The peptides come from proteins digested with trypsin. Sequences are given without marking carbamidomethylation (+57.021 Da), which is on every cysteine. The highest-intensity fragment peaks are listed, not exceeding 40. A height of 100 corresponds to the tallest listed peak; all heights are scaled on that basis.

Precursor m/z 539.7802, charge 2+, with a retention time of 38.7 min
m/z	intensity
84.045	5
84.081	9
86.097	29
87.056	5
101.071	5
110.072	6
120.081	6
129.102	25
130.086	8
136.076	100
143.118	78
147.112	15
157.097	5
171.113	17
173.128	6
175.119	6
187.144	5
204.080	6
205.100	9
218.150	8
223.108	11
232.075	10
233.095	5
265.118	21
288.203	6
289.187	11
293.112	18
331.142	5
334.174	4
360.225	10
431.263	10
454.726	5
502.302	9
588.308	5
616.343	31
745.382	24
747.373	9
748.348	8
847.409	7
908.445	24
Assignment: GIYENAAAAAK (99%)
Modified residues: none
Calculated monoisotopic mass: 1077.5455 Da
Share of listed intensity explained: 79%
Neutral mass: 1077.546 Da
Residues the ladder does not order: G1-I2
Ions assigned: {"imm. E-H2O": 84.045, "imm. K-NH3": 84.081, "imm. L/I": 86.097, "imm. N": 87.056, "y1-H2O": 129.102, "y1-NH3": 130.086, "imm. Y": 136.076, "a2": 143.118, "y1": 147.112, "b2": 171.113, "y2": 218.150, "internal-YE-CO": 265.118, "y3": 289.187, "internal-YE": 293.112, "b3": 334.174, "y4": 360.225, "y5": 431.263, "y9++": 454.726, "y6": 502.302, "y7": 616.343, "y8": 745.382, "y9": 908.445}